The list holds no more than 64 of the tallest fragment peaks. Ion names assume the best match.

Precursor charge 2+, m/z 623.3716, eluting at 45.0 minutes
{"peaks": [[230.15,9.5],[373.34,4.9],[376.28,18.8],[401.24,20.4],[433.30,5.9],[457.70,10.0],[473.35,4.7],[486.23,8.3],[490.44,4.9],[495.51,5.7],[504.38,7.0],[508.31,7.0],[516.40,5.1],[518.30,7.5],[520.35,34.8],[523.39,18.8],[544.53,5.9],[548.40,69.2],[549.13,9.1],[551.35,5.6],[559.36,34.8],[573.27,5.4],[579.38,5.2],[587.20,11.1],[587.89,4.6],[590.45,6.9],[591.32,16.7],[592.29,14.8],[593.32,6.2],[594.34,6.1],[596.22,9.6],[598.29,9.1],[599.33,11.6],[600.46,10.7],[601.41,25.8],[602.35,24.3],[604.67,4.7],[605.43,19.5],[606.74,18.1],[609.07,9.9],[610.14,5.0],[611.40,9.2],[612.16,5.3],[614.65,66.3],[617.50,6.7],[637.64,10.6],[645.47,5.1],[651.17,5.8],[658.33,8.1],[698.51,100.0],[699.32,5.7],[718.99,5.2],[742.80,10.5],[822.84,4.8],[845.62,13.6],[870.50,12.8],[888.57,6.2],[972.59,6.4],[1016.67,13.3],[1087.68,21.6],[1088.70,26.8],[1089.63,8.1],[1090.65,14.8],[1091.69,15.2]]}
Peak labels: {"376.28": "y1", "504.38": "y2", "601.41": "y3", "698.51": "y4", "845.62": "y5", "401.24": "b2", "548.40": "b3", "645.47": "b4", "870.50": "b6", "373.34": "a2", "520.35": "a3", "614.65": "precursor-H2O++", "699.32": "y4 isotope"}
Call: (+229.16)-GNFPPQK(+229.16) [very likely, 95%]
Modified residues: a TMT 6/10/11-plex tag on the N-terminus and a TMT 6/10/11-plex tag on K7
Theoretical neutral mass: 1244.7283 Da
Backbone bonds with an ion: 5 of 6
Organism: Homo sapiens
Residues whose order the peaks leave open: G1-N2

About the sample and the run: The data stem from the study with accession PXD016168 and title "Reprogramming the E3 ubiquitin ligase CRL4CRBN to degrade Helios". The sample was taken from Homo sapiens. Conditions of this sample: run type: fraction series; strain: Jurkat; material: cells; health: T-cell acute lymphoblastic leukemia cell line; time: 4 hours; tmt channels: vehicle (DMSO) x3, ALV1 1 µM, ALV2 1 µM; fraction: 14. The protease used was trypsin. Recorded with CID fragmentation (instrument: Orbitrap Fusion Lumos). Fragment masses are of low resolution, good to about 0.5 m/z.